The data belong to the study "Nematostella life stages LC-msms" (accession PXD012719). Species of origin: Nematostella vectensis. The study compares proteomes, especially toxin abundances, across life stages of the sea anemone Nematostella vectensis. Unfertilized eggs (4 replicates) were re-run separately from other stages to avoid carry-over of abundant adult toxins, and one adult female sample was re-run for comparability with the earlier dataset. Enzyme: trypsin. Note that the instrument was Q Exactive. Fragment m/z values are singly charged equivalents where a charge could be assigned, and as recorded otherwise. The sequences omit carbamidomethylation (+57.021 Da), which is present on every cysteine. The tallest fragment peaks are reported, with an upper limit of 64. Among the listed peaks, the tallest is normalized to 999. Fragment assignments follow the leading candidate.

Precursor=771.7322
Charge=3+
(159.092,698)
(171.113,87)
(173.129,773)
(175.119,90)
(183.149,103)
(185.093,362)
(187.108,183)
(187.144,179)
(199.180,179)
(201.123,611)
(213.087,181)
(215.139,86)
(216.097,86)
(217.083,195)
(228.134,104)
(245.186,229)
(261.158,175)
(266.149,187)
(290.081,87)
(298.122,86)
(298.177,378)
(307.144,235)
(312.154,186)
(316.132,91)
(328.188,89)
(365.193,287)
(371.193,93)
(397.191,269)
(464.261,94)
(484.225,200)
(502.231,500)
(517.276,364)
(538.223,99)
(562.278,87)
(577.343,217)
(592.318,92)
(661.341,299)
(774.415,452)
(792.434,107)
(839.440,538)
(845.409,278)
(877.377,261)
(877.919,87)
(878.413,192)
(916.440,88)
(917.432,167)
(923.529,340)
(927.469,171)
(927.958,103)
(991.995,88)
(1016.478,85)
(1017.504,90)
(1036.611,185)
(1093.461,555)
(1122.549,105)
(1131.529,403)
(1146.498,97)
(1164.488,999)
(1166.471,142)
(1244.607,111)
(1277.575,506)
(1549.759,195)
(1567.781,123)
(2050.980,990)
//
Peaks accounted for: 245.19: y2, 298.12: b3-H2O, 316.13: b3, 365.19: int. VQH, 371.19: int. PSVS, 397.19: b4-H2O, 464.26: int. VQHV, 484.23: b5-H2O, 502.23: b5, 877.38: b8, 877.92: b16²⁺, 923.53: y8, 927.47: b17²⁺, 1036.61: y9, 1093.46: b10, 1164.49: b11, 1277.58: b12, 2050.98: b19-H2O
Peptide: MPSVSPYDSEALLVQHVQSLL, high, 98%
Mods: none
Elemental formula: C103H165N25O33S
Theoretical neutral mass: 2312.1722 Da
Matched intensity: 38%
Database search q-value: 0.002
Taxon: Nematostella vectensis
Specificity: one end was not made by the enzyme
Order not shown by the fragments: M1-S3, V4-S5, P6-D8, S9-E10, V14-H16, Q18-S19